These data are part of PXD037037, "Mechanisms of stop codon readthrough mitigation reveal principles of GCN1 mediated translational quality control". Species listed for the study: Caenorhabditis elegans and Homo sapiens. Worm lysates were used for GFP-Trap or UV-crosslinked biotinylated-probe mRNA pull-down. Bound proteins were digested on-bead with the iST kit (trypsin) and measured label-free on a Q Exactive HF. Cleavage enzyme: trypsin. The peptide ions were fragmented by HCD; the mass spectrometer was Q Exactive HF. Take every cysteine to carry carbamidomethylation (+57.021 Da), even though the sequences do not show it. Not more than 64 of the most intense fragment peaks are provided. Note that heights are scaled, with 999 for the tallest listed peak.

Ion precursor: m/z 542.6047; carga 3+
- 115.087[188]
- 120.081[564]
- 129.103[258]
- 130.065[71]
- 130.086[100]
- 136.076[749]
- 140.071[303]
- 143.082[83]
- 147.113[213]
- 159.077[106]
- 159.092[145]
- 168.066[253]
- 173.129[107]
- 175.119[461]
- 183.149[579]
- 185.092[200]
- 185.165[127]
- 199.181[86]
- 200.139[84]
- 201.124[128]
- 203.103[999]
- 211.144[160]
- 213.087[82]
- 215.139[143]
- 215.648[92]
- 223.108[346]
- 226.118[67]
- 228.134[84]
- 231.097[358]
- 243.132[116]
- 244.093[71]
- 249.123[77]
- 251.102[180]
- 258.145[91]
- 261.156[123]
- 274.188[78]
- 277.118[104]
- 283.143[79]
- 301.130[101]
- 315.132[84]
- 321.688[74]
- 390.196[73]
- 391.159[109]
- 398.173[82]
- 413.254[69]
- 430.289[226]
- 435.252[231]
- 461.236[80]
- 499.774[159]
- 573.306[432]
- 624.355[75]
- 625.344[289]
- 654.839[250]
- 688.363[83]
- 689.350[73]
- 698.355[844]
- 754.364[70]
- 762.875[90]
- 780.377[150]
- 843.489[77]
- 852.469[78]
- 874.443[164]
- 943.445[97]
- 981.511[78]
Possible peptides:
- TESYFENLPDRVR	near certain, 99%
Chemical formula: C71H108N20O24
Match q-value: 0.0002
Source protein: Uncharacterized protein (CELE_W01F3.2, O62390)
Position in protein: 253-265
Neutral mass: 1624.792 Da
Peak annotations:
- 115.087[188] n/a
- 120.081[564] F immonium
- 129.103[258] n/a
- 130.065[71] n/a
- 130.086[100] n/a
- 136.076[749] Y immonium
- 140.071[303] n/a
- 143.082[83] n/a
- 147.113[213] n/a
- 159.077[106] n/a
- 159.092[145] n/a
- 168.066[253] n/a
- 173.129[107] n/a
- 175.119[461] y1+
- 183.149[579] internal-LP-CO
- 185.092[200] n/a
- 185.165[127] n/a
- 199.181[86] n/a
- 200.139[84] internal-NL-CO
- 201.124[128] n/a
- 203.103[999] a2+
- 211.144[160] internal-LP
- 213.087[82] b2-H2O+
- 215.139[143] n/a
- 215.648[92] y3++
- 223.108[346] internal-SY-CO
- 226.118[67] n/a
- 228.134[84] internal-NL
- 231.097[358] b2+
- 243.132[116] n/a
- 244.093[71] internal-EN
- 249.123[77] internal-FE-CO
- 251.102[180] internal-SY
- 258.145[91] n/a
- 261.156[123] n/a
- 274.188[78] y2+
- 277.118[104] internal-FE
- 283.143[79] n/a
- 301.130[101] n/a
- 315.132[84] n/a
- 321.688[74] y5++
- 390.196[73] n/a
- 391.159[109] internal-FEN
- 398.173[82] internal-SYF
- 413.254[69] n/a
- 430.289[226] y3+
- 435.252[231] y7++
- 461.236[80] n/a
- 499.774[159] y8++
- 573.306[432] y9++
- 624.355[75] y5-H2O+
- 625.344[289] y5-NH3+
- 654.839[250] y10++
- 688.363[83] n/a
- 689.350[73] y11-H2O++
- 698.355[844] y11++
- 754.364[70] y12-NH3++
- 762.875[90] y12++
- 780.377[150] n/a
- 843.489[77] n/a
- 852.469[78] y7-NH3+
- 874.443[164] n/a
- 943.445[97] n/a
- 981.511[78] y8-NH3+